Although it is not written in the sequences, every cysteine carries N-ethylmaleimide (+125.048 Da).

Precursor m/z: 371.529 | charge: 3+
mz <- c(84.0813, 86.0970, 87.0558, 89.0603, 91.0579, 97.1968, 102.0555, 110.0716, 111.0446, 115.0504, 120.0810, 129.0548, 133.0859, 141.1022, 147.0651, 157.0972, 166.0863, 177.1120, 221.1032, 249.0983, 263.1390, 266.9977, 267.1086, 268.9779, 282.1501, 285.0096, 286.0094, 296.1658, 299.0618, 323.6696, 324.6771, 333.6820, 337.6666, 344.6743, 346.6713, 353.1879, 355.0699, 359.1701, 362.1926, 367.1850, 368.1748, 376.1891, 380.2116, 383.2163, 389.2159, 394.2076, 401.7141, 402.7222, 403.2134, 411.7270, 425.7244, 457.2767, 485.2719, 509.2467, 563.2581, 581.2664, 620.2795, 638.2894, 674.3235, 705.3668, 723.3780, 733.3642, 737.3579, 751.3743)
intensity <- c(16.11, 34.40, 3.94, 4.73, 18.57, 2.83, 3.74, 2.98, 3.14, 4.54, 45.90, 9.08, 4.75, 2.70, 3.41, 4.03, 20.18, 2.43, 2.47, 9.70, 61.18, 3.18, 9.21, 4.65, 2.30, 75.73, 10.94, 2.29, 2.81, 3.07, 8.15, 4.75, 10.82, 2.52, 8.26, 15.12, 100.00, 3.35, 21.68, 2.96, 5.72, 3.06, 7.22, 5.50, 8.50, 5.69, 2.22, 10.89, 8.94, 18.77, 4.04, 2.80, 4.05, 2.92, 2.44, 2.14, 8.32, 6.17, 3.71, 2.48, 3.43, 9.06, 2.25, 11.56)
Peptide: EHK(+114.04)EIVPF
Posterior probability: 99%
Next best: nothing close
Elemental formula: C51H77N13O15
Calculated mass: 1111.5662 Da
Explained intensity: 35%
Backbone bonds with an ion: 6 of 7
Species: Caenorhabditis elegans
Peptide ends: one end was not made by the enzyme
Residues the ladder does not order: E1-H2
Interpreted peaks: {"y1 +F": 166.0863, "y2 +P": 263.1390, "b2 +EH": 267.1086, "b3 +K(+114.04)": 509.2467, "b4 +E": 638.2894, "b5 +I": 751.3743, "b5++": 376.1891, "b6++ +V": 425.7244, "b2-H2O": 249.0983, "b4-H2O": 620.2795, "b5-H2O": 733.3642, "b5-H2O++": 367.1850, "a1": 102.0555, "a5": 723.3780, "internal K(+114.04)EI": 485.2719, "immonium L/I": 86.0970, "immonium H": 110.0716, "immonium F": 120.0810}

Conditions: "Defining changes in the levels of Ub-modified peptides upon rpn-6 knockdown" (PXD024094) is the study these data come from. The origin of the sample is Caenorhabditis elegans. Sample details: material: whole worms; genotype: wild type; time: day 5 of adulthood; extract: diGly (K-ε-GG) peptide enrichment; treatment: rpn-6 RNAi. Cleaved with trypsin. Instrument used: Q Exactive HF. Fragmentation used: HCD.